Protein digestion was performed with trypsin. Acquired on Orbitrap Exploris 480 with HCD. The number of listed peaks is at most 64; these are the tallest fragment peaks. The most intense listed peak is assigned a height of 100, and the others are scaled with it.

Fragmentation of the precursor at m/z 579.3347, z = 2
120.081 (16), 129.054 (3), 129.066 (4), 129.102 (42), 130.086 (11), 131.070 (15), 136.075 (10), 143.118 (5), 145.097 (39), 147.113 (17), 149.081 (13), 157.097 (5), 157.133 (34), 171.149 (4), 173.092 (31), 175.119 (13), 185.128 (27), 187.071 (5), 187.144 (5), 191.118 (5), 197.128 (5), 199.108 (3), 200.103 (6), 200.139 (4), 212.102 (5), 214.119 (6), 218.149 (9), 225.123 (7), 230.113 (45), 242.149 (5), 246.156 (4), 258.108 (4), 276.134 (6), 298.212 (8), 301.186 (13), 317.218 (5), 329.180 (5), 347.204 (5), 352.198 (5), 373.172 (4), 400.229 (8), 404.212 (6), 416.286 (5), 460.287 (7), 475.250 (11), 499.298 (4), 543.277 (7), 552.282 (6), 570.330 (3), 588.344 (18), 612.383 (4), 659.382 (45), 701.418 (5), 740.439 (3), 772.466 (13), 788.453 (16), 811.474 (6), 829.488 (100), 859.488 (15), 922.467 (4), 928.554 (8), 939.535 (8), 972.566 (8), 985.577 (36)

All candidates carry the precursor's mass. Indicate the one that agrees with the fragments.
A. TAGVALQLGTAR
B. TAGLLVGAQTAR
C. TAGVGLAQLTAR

C
b and y ions that find a matching peak: 10 for A, 9 for B and 13 for C.

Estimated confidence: confident, 99%
Peak assignments: {"829.488": "y8", "230.113": "b3", "659.382": "y6", "129.102": "int(GV-CO)", "145.097": "a2", "985.577": "y10", "157.133": "int(LA-CO)", "173.092": "b2", "185.128": "int(LA)", "588.344": "y5", "772.466": "y7", "175.119": "y1", "301.186": "a4", "928.554": "y9", "460.287": "y4", "200.103": "int(AQ)", "214.119": "int(GVG)", "347.204": "y3", "329.180": "b4", "242.149": "int(QL)", "157.097": "int(GV)", "212.102": "b3-H2O", "129.066": "int(AG)", "246.156": "y2"}